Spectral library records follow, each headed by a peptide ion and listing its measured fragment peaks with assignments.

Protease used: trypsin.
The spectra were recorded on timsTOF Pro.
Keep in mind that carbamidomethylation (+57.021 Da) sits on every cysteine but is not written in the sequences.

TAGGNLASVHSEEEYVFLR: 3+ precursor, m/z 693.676
246.122 = 59
287.130 = 54 = b4
349.147 = 49
356.147 = 63
373.583 = 60
381.161 = 70
395.201 = 59 = internal-ASVH
413.219 = 43
414.241 = 59
465.209 = 59
472.349 = 59
496.259 = 42 = b6-18
501.246 = 42
515.219 = 50
534.339 = 43 = y4
536.345 = 54
551.160 = 46
564.270 = 43
565.270 = 59
578.314 = 57
580.553 = 51
599.315 = 54
613.709 = 43
636.101 = 46
647.710 = 49
649.630 = 41
672.161 = 54
673.331 = 67
673.374 = 43
682.673 = 49
697.397 = 173 = y5
699.407 = 52
706.854 = 49
709.348 = 56
713.294 = 43
722.340 = 46
738.860 = 59 = y12-18^2
743.841 = 42
744.852 = 47
759.820 = 56
808.441 = 45 = y6-18
814.404 = 57
826.434 = 113 = y6
826.459 = 42
839.916 = 148 = y14^2
848.106 = 44
888.440 = 57 = y15-17^2
896.938 = 50 = y15^2
921.913 = 45
946.470 = 81
952.446 = 43
989.484 = 130 = y18^2
989.965 = 59
1084.538 = 73 = y8
1171.560 = 172 = y9
1172.557 = 172 = y9 13C
1172.856 = 54
1173.599 = 42
1290.599 = 51 = y10-18
1308.623 = 786 = y10
1494.711 = 333 = y12
1565.762 = 999 = y13
1888.901 = 318 = y17-18
1906.925 = 864 = y17
Match confidence: confident, 99%

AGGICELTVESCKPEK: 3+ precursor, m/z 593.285
250.117 = 124
283.142 = 110
289.132 = 151 = internal-CK
290.077 = 367 = internal-CE
315.159 = 106
341.092 = 132
349.118 = 199
355.212 = 105
357.159 = 110
359.144 = 117
373.204 = 309 = y3
374.683 = 149 = y6^2
399.182 = 113
403.166 = 113
412.686 = 122
421.879 = 158
424.218 = 125
425.235 = 127
434.163 = 120
448.963 = 122
479.998 = 125
486.198 = 201
491.185 = 160
492.603 = 122
493.161 = 163
496.109 = 117
497.211 = 105
501.299 = 335 = y4
504.211 = 108 = internal-CELT
505.205 = 221 = internal-ESCK
506.149 = 144
508.147 = 101
530.256 = 113 = y9-18^2
530.271 = 345
535.254 = 136
538.230 = 130
539.260 = 225 = y9^2
543.221 = 134
585.276 = 120
587.262 = 112
588.251 = 125 = b6
595.806 = 160 = y10^2
621.217 = 127
653.795 = 105
661.331 = 223 = y5
663.330 = 165
695.336 = 113
698.640 = 117
716.325 = 120
731.300 = 124
740.345 = 585 = y12^2
748.363 = 812 = y6
757.216 = 108
759.197 = 144
778.364 = 101
804.793 = 112
839.316 = 101
853.898 = 124 = y15^2
859.393 = 216 = y7-18
877.400 = 999 = y7
976.473 = 501 = y8
1077.537 = 640 = y9
1190.594 = 326 = y10
1461.665 = 402 = y12-18
Match confidence: confident, 99%

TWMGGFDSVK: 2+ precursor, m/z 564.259
243.111 = 51
251.099 = 31
258.092 = 31
260.136 = 228 = a2
264.106 = 36
288.132 = 34 = b2
317.096 = 123
318.155 = 30 = y6-17^2
320.122 = 32 = internal-GFD
332.118 = 44
333.212 = 90 = y3
333.222 = 58
337.147 = 39
350.132 = 39 = internal-FDS
365.160 = 35
377.144 = 124 = internal-GGFD
380.588 = 42
393.156 = 109 = internal-MGGF
410.217 = 30
414.186 = 33
418.164 = 52
425.144 = 31
430.138 = 33
431.213 = 56 = y4-17
446.166 = 105
447.204 = 31
448.240 = 208 = y4
462.173 = 40
464.174 = 48
472.223 = 37
482.202 = 30
502.191 = 46
517.240 = 58
525.193 = 88
529.757 = 44
545.227 = 44
546.229 = 52
550.190 = 47
559.201 = 35
562.235 = 60
577.204 = 69
587.185 = 63
595.308 = 168 = y5
603.231 = 32
623.258 = 31
630.253 = 63
648.279 = 107
652.325 = 189 = y6
666.280 = 80
676.274 = 230
691.336 = 58 = y7-18
694.302 = 91
709.347 = 898 = y7
715.371 = 49
748.365 = 50
804.370 = 41
822.382 = 57 = y8-18
828.461 = 61
840.383 = 999 = y8
840.414 = 36
851.378 = 40
855.474 = 37
928.500 = 82
929.716 = 30
Match confidence: confident, 99%

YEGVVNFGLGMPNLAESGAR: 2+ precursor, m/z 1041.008
350.133 = 11 = b3
390.206 = 12 = y4
421.206 = 19 = a4
449.200 = 35 = b4
519.248 = 12 = y5
520.275 = 18 = a5
548.268 = 35 = b5
590.287 = 19 = y6
645.284 = 17 = b6-17
662.310 = 31 = b6
792.352 = 22 = b7-17
809.380 = 44 = b7
817.409 = 14 = y8
914.465 = 160 = y9
962.461 = 15 = b9-17
979.489 = 31 = b9
1036.504 = 16 = b10
1045.503 = 30 = y10
1102.525 = 82 = y11
1150.525 = 11 = b11-17
1167.544 = 41 = b11
1215.615 = 20 = y12
1272.625 = 45 = y13
1419.697 = 17 = y14
1533.741 = 18 = y15
1632.808 = 30 = y16
1788.885 = 20 = y18
2062.979 = 79
2080.889 = 45
2081.001 = 999 = parent
2082.815 = 13
3125.508 = 129
Match confidence: confident, 99%